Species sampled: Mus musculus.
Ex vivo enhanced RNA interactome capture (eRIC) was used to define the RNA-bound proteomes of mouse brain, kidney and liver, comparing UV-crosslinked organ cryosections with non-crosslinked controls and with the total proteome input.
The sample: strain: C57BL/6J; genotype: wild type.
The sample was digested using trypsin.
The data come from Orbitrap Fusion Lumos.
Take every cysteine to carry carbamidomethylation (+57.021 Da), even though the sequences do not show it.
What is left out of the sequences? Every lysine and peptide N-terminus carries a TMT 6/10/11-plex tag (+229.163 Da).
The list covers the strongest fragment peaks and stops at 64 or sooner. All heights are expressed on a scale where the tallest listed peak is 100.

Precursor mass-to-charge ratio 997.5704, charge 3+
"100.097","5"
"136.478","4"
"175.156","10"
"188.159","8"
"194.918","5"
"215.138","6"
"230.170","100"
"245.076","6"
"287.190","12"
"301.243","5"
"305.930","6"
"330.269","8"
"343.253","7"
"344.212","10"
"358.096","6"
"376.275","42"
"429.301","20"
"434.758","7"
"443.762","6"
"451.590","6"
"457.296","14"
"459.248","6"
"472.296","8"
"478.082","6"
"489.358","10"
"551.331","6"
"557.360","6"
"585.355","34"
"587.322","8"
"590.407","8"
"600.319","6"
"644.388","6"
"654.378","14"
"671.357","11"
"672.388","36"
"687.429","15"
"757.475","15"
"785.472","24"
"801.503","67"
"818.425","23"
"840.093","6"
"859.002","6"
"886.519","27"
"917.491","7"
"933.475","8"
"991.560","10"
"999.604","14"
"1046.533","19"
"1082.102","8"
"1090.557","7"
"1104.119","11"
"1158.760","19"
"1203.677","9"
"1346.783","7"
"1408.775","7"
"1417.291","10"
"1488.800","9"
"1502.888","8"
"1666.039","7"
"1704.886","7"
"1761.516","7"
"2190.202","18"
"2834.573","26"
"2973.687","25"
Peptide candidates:
1. GGLQSITLTSSVDESQKPNTLK, probability 99%
Precursor mass error: -0.3 ppm
Protein: DNA-directed RNA polymerase, mitochondrial (Polrmt, Q8BKF1)
Precursor neutral mass: 2989.689 Da
Order not shown by the fragments: T9-S11, V12-D13, P18-N19
Peak annotations:
230.170 → whole tag
801.503 → y5
376.275 → y1
672.388 → b5
585.355 → b4
886.519 → b7
785.472 → b6
429.301 → a3
1158.760 → y6
2190.202 → b17
687.429 → y8++
757.475 → a6
999.604 → b8
654.378 → b5-H2O
457.296 → b3
287.190 → b1
991.560 → prec-H2O+++
344.212 → b2
489.358 → y2
1488.800 → b13
1203.677 → y18++
1502.888 → y9
590.407 → y3
1704.886 → b15
245.076 → internal DE
859.002 → y11++
557.360 → a4
644.388 → a5
215.138 → internal IT